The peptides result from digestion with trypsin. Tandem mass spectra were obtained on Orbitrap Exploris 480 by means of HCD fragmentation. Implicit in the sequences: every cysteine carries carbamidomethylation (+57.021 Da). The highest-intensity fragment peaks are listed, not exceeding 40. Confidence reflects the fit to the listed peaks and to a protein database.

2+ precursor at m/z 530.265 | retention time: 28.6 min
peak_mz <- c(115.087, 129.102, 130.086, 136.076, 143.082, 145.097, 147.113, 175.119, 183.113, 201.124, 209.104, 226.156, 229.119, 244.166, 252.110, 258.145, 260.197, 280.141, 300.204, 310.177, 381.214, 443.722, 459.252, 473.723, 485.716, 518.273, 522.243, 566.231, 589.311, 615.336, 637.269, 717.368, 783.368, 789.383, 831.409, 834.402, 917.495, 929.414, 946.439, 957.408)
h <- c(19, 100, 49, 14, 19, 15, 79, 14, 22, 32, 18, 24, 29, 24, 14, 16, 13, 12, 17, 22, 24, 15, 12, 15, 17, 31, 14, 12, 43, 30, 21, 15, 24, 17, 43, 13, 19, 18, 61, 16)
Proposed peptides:
* LDNQAHAYK, probability 0.99
PTMs: none; Formula: C46H70N14O15; Calculated monoisotopic mass: 1058.5145 Da; Matched intensity: 60%; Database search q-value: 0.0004; Precursor neutral mass: 1058.515 Da; Order not fixed by the main ion series: none
Fragment annotation: 129.102 [y1-H2O]; 147.113 [y1]; 946.439 [y8]; 130.086 [y1-NH3]; 831.409 [y7]; 589.311 [y5]; 201.124 [a2]; 518.273 [y4]; 229.119 [b2]; 381.214 [y3]; 310.177 [y2]; 209.104 [int AH]; 929.414 [y8-NH3]; 473.723 [y8++]; 717.368 [y6]; 136.076 [Y immonium]; 280.141 [int AHA]